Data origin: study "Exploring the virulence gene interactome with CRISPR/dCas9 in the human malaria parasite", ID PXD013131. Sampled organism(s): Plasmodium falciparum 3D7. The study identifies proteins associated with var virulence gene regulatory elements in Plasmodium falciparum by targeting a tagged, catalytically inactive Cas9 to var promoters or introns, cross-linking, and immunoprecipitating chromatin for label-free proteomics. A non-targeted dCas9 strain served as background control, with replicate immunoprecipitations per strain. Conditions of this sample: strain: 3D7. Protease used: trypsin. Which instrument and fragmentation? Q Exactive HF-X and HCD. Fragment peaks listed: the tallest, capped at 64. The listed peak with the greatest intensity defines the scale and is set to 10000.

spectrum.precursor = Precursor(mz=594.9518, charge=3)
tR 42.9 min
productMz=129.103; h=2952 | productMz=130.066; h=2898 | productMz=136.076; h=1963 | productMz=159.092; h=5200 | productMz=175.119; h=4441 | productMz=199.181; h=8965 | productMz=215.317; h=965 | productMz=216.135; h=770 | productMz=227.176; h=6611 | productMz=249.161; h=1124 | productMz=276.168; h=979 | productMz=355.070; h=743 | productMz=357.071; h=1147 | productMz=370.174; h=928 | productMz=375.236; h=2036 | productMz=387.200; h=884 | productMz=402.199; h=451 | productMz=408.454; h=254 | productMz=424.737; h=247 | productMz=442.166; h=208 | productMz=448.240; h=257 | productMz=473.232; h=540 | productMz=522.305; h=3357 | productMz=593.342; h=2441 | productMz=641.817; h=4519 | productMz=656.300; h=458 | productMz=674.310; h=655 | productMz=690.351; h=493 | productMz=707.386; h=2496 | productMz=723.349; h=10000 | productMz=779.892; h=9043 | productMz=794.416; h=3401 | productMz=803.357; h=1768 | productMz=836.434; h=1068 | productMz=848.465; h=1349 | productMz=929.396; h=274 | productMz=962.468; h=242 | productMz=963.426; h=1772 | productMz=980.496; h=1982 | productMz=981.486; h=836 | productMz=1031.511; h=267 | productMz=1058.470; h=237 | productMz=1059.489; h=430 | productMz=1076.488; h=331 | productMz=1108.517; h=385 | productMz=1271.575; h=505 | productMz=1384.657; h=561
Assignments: 175.119 (y1); 276.168 (y2); 375.236 (y3); 522.305 (y4); 593.342 (y5); 707.386 (y6); 794.416 (y7); 980.496 (y8); 216.135 (b2); 402.199 (b4); 473.232 (b5); 674.310 (b7); 803.357 (b8); 656.300 (b7-H2O); 159.092 (W immonium)
Top candidate: SKGEANSEWSNAFVTR
ID confidence: 0.99
Modified residues: none
Calculated mass: 1781.8333 Da
Matched intensity: 33%
Measured neutral mass: 1781.834 Da